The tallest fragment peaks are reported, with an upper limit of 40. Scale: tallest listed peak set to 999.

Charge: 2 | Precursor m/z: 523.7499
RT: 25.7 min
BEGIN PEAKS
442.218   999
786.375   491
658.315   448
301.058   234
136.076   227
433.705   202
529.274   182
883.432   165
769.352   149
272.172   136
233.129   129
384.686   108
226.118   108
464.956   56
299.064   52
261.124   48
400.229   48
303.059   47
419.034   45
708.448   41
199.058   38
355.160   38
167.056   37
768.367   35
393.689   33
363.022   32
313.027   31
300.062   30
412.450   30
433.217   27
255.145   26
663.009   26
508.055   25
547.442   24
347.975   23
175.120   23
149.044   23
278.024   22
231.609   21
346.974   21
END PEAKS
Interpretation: YPQEEQPR - very high
Mods: none
Molecular formula: C45H67N13O16
Precursor mass error: +2.3 ppm
Matched intensity: 81%
Bonds covered: 7 of 7
Organism: Homo sapiens
Observed mass: 1045.485 Da
Identified fragments: 136.076 is imm Y, 175.120 is y1, 226.118 is int(PQ), 233.129 is a2, 255.145 is y2-NH3, 261.124 is b2, 272.172 is y2, 355.160 is int(PQE), 384.686 is y6-H2O++, 393.689 is y6++, 400.229 is y3, 433.217 is y7-H2O++, 433.705 is y7-NH3++, 442.218 is y7++, 529.274 is y4, 658.315 is y5, 768.367 is y6-H2O, 769.352 is y6-NH3, 786.375 is y6, 883.432 is y7

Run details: organism=Homo sapiens. Protease used: trypsin. Ion dissociation was performed by HCD.